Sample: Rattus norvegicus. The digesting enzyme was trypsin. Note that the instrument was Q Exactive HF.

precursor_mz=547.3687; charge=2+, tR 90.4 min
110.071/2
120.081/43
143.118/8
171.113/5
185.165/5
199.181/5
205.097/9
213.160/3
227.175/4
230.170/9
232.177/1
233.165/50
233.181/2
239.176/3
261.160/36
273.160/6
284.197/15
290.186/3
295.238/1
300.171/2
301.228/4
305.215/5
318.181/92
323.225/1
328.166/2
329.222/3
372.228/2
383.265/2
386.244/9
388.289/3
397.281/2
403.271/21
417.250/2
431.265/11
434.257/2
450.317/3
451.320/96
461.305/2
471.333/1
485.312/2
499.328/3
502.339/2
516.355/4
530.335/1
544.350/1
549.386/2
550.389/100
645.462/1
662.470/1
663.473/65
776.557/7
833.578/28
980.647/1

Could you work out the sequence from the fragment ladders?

The uncharged mass of the precursor at m/z 547.3687 (2+) is 1092.723 Da.

Starting from water plus a proton (19.018), the y series reads from the C-terminus:
y1 451.320: +432.302 = K(+304.21)
y2 550.389: +99.069 = V
y3 663.473: +113.084 = L/I
y4 776.557: +113.084 = L/I
y5 833.578: +57.021 = G
y6 980.647: +147.069 = F
Subtract the last y ion from the whole peptide (MH+): 113.08 = L/I

Starting from a proton (1.007), the b series reads from the N-terminus:
b2 261.160: +260.153 = a gap that may be F + L/I (this step gives no order)
b3 318.181: +57.021 = G
b4 431.265: +113.084 = L/I
b5 544.350: +113.085 = L/I
Mass difference, last b ion to MH+ minus H2O: 531.37 = a gap that may be K(+304.21) + V (this step gives no order)

Peptide match LFGLLVK(tmtpro); calc. mass 1092.723 Da. The ladders do not distinguish L from I.

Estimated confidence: near certain
Peak identities:
- immonium F, 120.081
- internal GL-CO, 143.118
- internal GL, 171.113
- internal LV-CO, 185.165
- internal LL-CO, 199.181
- internal FG, 205.097
- internal LV, 213.160
- internal LL, 227.175
- a2, 233.165
- b2, 261.160
- internal GLL, 284.197
- a3, 290.186
- b3-H2O, 300.171
- intact tag, 305.215
- b3, 318.181
- internal GLLV, 383.265
- a4, 403.271
- b4, 431.265
- y1, 451.320
- a5, 516.355
- b5, 544.350
- y2, 550.389
- y3-H2O, 645.462
- y3, 663.473
- y4, 776.557
- y5, 833.578
- y6, 980.647